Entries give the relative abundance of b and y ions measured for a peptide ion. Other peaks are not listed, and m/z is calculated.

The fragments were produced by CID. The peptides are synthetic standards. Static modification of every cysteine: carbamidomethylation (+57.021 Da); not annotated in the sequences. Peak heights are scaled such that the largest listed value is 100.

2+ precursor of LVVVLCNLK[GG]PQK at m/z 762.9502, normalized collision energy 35
275.171	4	y2
312.228	14	b3
372.224	99	y3
411.297	11	b4
421.248	2	y6(2+)
501.263	12	y7(2+)
524.381	9	b5
557.805	9	y8(2+)
577.342	2	b9(2+)
607.340	9	y9(2+)
614.362	46	y4
656.874	28	y10(2+)
684.411	11	b6
689.897	3	b11(2+)
706.408	53	y11(2+)
727.446	25	y5
798.454	5	b7
841.489	17	y6
911.538	29	b8
1001.520	47	y7
1114.604	28	y8
1153.676	100	b9
1213.672	12	y9
1250.729	1	b10
1312.741	3	y10
1378.787	7	b11

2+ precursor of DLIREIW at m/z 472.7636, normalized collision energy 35
205.097	46	y1
229.118	16	b2
318.181	2	y2
342.202	6	b3
358.708	1	y5(2+)
370.719	3	b6(2+)
415.250	2	y6(2+)
447.224	1	y3
498.303	2	b4
603.325	18	y4
627.346	5	b5
716.409	32	y5
740.430	100	b6

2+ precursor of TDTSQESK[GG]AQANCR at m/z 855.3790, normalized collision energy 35
318.130	2	b3
335.150	7	y2
405.162	2	b4
449.193	22	y3
520.230	63	y4
533.220	5	b5
589.273	7	y9(2+)
631.286	11	b11(2+)
648.288	51	y5
662.263	15	b6
688.308	1	b12(2+)
696.818	20	y11(2+)
719.325	73	y6
747.342	100	y12(2+)
749.295	7	b7
768.323	3	b13(2+)
804.855	2	y13(2+)
961.463	16	y7
991.433	17	b8
1048.495	50	y8
1062.470	12	b9
1177.538	28	y9
1190.528	23	b10
1261.566	12	b11
1305.596	5	y10
1375.608	7	b12
1392.628	2	y11
1535.639	4	b13

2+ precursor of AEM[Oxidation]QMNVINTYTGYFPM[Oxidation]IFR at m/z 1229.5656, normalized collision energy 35
435.271	4	y3
476.181	3	b4
582.307	2	y4
607.221	6	b5
679.360	98	y5
706.339	1	y11(2+)
721.264	6	b6
763.361	17	y12(2+)
820.333	31	b7
826.428	100	y6
869.437	6	y14(2+)
926.459	2	y15(2+)
933.417	35	b8
989.491	19	y7
991.979	4	y16(2+)
1046.513	57	y8
1047.460	46	b9
1056.008	2	y17(2+)
1129.526	6	y18(2+)
1147.560	60	y9
1148.507	50	b10
1194.047	2	y19(2+)
1310.624	44	y10
1311.571	42	b11
1411.672	30	y11
1412.618	37	b12
1469.640	6	b13
1525.714	78	y12
1632.703	33	b14
1638.798	51	y13
1737.867	8	y14
1779.772	32	b15
1851.910	13	y15
1982.950	2	y16

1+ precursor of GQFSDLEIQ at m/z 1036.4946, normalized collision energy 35
502.287	2	y4
535.215	2	b5
648.299	11	b6
704.346	2	y6
777.341	36	b7
851.415	6	y7
890.425	100	b8

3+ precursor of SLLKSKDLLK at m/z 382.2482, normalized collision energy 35
147.113	3	y1
201.123	10	b2
260.197	1	y2
373.281	9	y3
416.269	4	y7(2+)
442.302	1	b4
472.811	100	y8(2+)
488.308	3	y4
499.816	1	b9(2+)
529.334	6	b5
703.435	3	y6

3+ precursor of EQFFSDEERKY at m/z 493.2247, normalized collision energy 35
182.081	2	y1
258.108	1	b2
362.685	3	y5(2+)
420.198	13	y6(2+)
463.714	82	y7(2+)
537.249	100	y8(2+)
610.783	84	y9(2+)
648.796	2	b10(2+)

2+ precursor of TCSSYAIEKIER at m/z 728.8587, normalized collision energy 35
262.086	20	b2
304.162	12	y2
349.118	5	b3
394.237	5	y6(2+)
417.246	24	y3
429.756	37	y7(2+)
436.150	5	b4
511.287	7	y8(2+)
520.740	5	b9(2+)
545.341	49	y4
554.803	22	y9(2+)
577.282	5	b10(2+)
598.320	49	y10(2+)
599.213	15	b5
641.803	10	b11(2+)
670.250	17	b6
674.383	100	y5
678.335	37	y11(2+)
783.334	7	b7
787.467	63	y6
858.504	80	y7
912.377	7	b8
1021.568	39	y8
1040.472	5	b9
1108.600	37	y9
1153.556	7	b10
1195.632	73	y10
1282.598	17	b11

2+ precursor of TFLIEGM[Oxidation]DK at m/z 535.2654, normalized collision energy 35
249.123	42	b2
262.140	1	y2
362.207	32	b3
409.175	2	y3
411.207	9	y7(2+)
466.197	26	y4
475.292	17	b4
484.742	3	y8(2+)
595.239	46	y5
604.334	12	b5
708.323	55	y6
821.407	100	y7
923.418	2	b8

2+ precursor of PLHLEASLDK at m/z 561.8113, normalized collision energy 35
211.144	2	b2
262.140	3	y2
348.203	9	b3
375.224	2	y3
431.245	1	b8(2+)
456.743	100	y8(2+)
461.287	6	b4
462.256	6	y4
488.759	1	b9(2+)
513.285	11	y9(2+)
533.293	9	y5
590.330	4	b5
661.367	4	b6
662.336	18	y6
748.399	3	b7
775.420	30	y7
861.483	2	b8
912.479	22	y8
976.510	8	b9
1025.563	2	y9